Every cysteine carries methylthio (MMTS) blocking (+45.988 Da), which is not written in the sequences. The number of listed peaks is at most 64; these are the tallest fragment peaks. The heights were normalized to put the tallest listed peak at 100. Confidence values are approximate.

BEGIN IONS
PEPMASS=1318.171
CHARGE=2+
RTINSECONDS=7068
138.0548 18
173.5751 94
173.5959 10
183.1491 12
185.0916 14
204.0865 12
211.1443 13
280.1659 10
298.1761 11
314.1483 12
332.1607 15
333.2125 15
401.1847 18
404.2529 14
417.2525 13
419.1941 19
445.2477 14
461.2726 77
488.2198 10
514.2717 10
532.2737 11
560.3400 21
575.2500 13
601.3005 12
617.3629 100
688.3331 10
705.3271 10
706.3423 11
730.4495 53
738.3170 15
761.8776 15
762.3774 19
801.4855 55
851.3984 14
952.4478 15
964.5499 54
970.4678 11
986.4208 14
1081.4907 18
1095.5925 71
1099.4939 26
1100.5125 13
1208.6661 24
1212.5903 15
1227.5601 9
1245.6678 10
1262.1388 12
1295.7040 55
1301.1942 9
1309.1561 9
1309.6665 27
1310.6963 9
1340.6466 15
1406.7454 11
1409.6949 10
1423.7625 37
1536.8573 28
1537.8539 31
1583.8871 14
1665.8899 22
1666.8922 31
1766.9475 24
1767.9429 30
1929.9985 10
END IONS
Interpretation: LPSFSSSYTELQSIMYALGVGASVK, 99%
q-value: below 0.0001 | Protein: Peroxisomal multifunctional enzyme type 2 (Hsd17b4, P51660) | Residues: 331-355 | Protein's organism: Mus musculus
Peak labels: {"y(3)": 333.2125, "y(4)": 404.2529, "y(5)": 461.2726, "y(6)": 560.3400, "y(7)": 617.3629, "y(8)": 730.4495, "y(9)": 801.4855, "y(10)": 964.5499, "y(11)": 1095.5925, "y(12)": 1208.6661, "y(13)": 1295.7040, "y(14)": 1423.7625, "y(15)": 1536.8573, "y(16)": 1665.8899, "y(17)": 1766.9475, "y(18)": 1929.9985, "b(2)": 211.1443, "b(3)": 298.1761, "b(4)": 445.2477, "b(5)": 532.2737, "b(7)": 706.3423, "b(9)": 970.4678, "b(10)": 1099.4939, "b(11)": 1212.5903, "b(12)": 1340.6466, "y(14)-NH3": 1406.7454, "b(3)-H2O": 280.1659, "b(5)-H2O": 514.2717, "b(6)-H2O": 601.3005, "b(7)-H2O": 688.3331, "b(8)-H2O": 851.3984, "b(9)-H2O": 952.4478, "b(10)-H2O": 1081.4907, "a(2)": 183.1491, "a(4)": 417.2525, "prec-H2O++": 1309.1561, "prec-NH3++": 1309.6665, "internal PS": 185.0916, "internal PSF-H2O": 314.1483, "internal PSF": 332.1607, "internal PSFS": 419.1941, "y(15) 13C": 1537.8539, "y(16) 13C": 1666.8922, "y(17) 13C": 1767.9429}

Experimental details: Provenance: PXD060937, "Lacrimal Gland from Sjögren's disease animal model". The material is from Mus musculus. The digesting enzyme was trypsin. The spectra come from Orbitrap Fusion ETD, and fragmentation was by HCD.